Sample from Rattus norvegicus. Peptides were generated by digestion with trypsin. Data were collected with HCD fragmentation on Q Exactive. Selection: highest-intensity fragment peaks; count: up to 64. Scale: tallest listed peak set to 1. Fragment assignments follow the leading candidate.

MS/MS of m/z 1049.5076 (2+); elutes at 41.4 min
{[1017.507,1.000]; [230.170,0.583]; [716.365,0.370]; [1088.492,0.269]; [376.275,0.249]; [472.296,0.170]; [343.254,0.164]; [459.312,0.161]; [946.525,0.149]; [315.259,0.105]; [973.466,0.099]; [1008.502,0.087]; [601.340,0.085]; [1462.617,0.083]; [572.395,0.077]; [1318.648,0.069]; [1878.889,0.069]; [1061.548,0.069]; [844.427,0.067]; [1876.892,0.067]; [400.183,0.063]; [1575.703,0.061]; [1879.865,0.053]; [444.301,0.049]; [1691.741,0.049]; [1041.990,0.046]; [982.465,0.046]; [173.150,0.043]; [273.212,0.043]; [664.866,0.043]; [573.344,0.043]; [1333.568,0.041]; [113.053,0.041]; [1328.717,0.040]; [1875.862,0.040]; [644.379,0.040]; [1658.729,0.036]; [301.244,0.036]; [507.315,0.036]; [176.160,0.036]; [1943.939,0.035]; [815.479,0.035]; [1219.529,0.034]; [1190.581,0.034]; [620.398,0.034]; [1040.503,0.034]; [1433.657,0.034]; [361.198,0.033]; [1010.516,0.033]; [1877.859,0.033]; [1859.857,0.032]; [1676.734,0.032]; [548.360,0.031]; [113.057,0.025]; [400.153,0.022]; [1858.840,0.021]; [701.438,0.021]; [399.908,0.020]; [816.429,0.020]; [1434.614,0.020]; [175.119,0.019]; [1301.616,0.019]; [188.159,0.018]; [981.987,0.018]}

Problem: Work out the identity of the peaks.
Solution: 376.28 (y_1 +K[TMT6plex]); 1010.52 (y_6); 343.25 (b_1 +[TMT6plex]-L); 472.30 (b_2 +E); 601.34 (b_3 +E); 716.37 (b_4 +D); 844.43 (b_5 +Q); 973.47 (b_6 +E); 1088.49 (b_7 +D); 1219.53 (b_8 +M); 1333.57 (b_9 +N); 1462.62 (b_10 +E); 1575.70 (b_11 +L); 459.31 (y_2-CH4SO); 572.40 (y_3-CH4SO); 701.44 (y_4-CH4SO); 815.48 (y_5-CH4SO); 946.53 (y_6-CH4SO); 1061.55 (y_7-CH4SO); 1318.65 (y_9-CH4SO); 1658.73 (b_12-CH4SO); 315.26 (a_1); 444.30 (a_2); 573.34 (a_3); 816.43 (a_5); 1434.61 (a_10); 1017.51 (prec-CH4SO^2); 1040.50 (prec-H2O^2); 230.17 (intact tag)

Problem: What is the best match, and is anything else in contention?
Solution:
- [TMT6plex]-LEEDQEDMNELM[Oxidation]K[TMT6plex] (95%)